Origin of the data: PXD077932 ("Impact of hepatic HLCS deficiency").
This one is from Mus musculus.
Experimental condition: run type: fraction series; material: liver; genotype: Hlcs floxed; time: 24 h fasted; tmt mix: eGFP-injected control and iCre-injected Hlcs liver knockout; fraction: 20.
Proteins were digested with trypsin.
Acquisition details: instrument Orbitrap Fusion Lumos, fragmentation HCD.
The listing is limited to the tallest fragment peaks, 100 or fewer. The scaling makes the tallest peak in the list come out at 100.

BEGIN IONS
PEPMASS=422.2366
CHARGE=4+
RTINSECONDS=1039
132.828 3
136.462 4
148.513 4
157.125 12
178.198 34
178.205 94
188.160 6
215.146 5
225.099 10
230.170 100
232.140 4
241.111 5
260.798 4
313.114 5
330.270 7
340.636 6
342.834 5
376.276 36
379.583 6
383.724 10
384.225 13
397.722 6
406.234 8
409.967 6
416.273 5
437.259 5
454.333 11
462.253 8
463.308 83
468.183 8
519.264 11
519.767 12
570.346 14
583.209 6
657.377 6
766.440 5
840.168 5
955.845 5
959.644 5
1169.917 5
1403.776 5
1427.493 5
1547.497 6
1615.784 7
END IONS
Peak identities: 376.276 = y1, 463.308 = y2, 570.346 = b3, 657.377 = b4, 397.722 = b5^2, 519.264 = b7^2, 330.270 = a1, 468.183 = int DSHQ, 230.170 = intact tag, 519.767 = b7^2 13C
Sequence: K[TMT6plex]PDSHQDSVSK[TMT6plex]
Certainty: 85%
Could also be: [TMT6plex]-KPDSHQDSVSK[TMT6plex] - 10%
Same sequence; the site is what is uncertain.
Formula: C66[13C]8H122N18[15N]2O24
Precursor error: +1.4 ppm
Bonds covered: 6 of 10
Protein's organism: Mus musculus
Observed mass: 1684.917 Da
Residues whose order the peaks leave open: K1-D3, Q6-D7, S8-V9